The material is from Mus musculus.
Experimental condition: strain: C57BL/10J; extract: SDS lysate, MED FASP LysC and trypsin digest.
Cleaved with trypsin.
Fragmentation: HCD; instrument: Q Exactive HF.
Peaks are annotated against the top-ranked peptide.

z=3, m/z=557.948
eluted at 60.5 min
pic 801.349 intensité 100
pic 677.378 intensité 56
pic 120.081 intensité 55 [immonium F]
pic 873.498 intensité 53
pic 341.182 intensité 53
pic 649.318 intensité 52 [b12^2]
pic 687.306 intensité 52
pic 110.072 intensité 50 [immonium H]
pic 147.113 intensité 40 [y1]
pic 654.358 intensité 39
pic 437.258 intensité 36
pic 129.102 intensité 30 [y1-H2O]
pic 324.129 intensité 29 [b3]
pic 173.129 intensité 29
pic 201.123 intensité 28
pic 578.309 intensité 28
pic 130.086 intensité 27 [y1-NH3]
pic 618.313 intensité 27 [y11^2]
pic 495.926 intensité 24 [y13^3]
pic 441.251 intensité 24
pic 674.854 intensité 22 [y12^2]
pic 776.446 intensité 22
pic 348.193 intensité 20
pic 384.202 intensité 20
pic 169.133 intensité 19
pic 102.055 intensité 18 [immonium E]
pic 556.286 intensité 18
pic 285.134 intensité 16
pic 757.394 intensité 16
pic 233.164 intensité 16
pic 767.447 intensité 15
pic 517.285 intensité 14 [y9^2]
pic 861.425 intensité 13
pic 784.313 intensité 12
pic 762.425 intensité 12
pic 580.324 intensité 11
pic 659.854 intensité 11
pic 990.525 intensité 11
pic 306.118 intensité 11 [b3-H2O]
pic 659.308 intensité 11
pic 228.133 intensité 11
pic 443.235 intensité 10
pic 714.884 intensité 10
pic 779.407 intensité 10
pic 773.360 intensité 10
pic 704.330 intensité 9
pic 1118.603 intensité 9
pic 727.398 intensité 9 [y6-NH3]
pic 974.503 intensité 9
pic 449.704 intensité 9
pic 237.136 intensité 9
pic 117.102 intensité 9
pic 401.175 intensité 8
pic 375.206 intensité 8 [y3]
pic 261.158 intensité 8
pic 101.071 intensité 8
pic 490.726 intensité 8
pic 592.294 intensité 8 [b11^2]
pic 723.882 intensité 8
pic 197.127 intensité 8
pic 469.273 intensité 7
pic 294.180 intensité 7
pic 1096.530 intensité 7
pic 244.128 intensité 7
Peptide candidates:
* GEHLSDAFARVNPMK | probable, 90%
PTMs: none | Theoretical neutral mass: 1670.8199 Da | Share of listed intensity explained: 32% | Bonds covered: 7 of 14 | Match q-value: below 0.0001 | Measured neutral mass: 1670.822 Da | Stretches of unproven order: G1-E2, S5-D6, A7-V11, P13-M14